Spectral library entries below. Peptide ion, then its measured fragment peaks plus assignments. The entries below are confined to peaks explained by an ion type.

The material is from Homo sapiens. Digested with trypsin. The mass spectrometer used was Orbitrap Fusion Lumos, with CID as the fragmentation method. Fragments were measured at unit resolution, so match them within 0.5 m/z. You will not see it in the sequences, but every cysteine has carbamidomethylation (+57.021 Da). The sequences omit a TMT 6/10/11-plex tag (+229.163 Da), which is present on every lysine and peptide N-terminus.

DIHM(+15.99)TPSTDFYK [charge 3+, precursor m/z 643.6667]
298.2 ... 6.6 b3++; 345.2 ... 9.3 b1+; 371.7 ... 15.0 b4++; 376.3 ... 17.5 y1+; 422.3 ... 27.1 b5++; 458.4 ... 6.3 b2+
514.4 ... 7.7 b7++; 539.4 ... 32.0 y2+; 544.0 ... 47.4 y7++; 564.9 ... 3.6 b8++; 594.4 ... 10.5 y8++; 595.4 ... 21.5 b3+
596.4 ... 3.9 b3+ M+1; 613.4 ... 16.3 b9-H2O++; 622.5 ... 100.0 b9++; 637.7 ... 14.2 precursor-H2O+++; 686.5 ... 34.7 y3+; 687.5 ... 3.8 y3+ M+1
696.0 ... 25.6 b10++; 742.4 ... 5.9 b4+; 777.4 ... 10.5 b11++; 793.0 ... 6.9 y11++; 801.5 ... 19.0 y4+; 802.5 ... 3.2 y4+ M+1
825.5 ... 4.2 b5-H2O+; 843.5 ... 22.7 b5+; 902.5 ... 13.1 y5+; 989.6 ... 5.9 y6+; 1086.6 ... 26.8 y7+; 1087.6 ... 4.5 y7+ M+1
1187.6 ... 4.5 y8+
Probability correct: 0.99

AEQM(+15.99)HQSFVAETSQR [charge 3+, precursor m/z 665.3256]
390.2 ... 11.6 y3+; 421.7 ... 23.4 b5++; 430.3 ... 43.2 b2+; 485.8 ... 100.0 b6++; 491.3 ... 25.7 y4+; 529.3 ... 38.0 b7++
558.3 ... 16.2 b3+; 593.9 ... 49.5 b8-H2O++; 602.9 ... 30.6 b8++; 620.3 ... 33.6 y5+; 652.4 ... 44.6 b9++; 691.3 ... 70.4 y6+
705.4 ... 22.3 b4+; 752.5 ... 24.6 b11++; 790.4 ... 47.0 y7+; 791.4 ... 7.5 y7+ M+1; 842.4 ... 26.9 b5+; 937.5 ... 41.6 y8+
1024.5 ... 85.8 y9+; 1025.5 ... 13.0 y9+ M+1; 1152.6 ... 20.7 y10+
Probability correct: 0.99

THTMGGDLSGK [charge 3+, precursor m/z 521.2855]
285.2 ... 3.0 b3++; 350.7 ... 3.0 b4++; 376.3 ... 10.7 y1+; 379.2 ... 3.9 b5++; 407.6 ... 4.2 b6++; 433.3 ... 32.3 y2+
434.3 ... 2.6 y2+ M+1; 456.2 ... 6.4 b7-H2O++; 465.3 ... 100.0 b7++; 468.3 ... 3.1 b2+; 502.3 ... 3.1 y3-H2O+; 515.3 ... 24.7 precursor-H2O+++
547.9 ... 2.0 y9++; 551.4 ... 4.2 b3-H2O+; 556.3 ... 19.1 b9-H2O++; 565.3 ... 29.1 b9++; 569.3 ... 3.6 b3+; 584.8 ... 3.0 b10-H2O++
593.9 ... 2.7 b10++; 633.4 ... 11.2 y4+; 700.4 ... 2.2 b4+; 748.4 ... 1.8 y5+; 862.5 ... 5.5 y7+; 929.5 ... 3.4 b7+
Probability correct: 0.99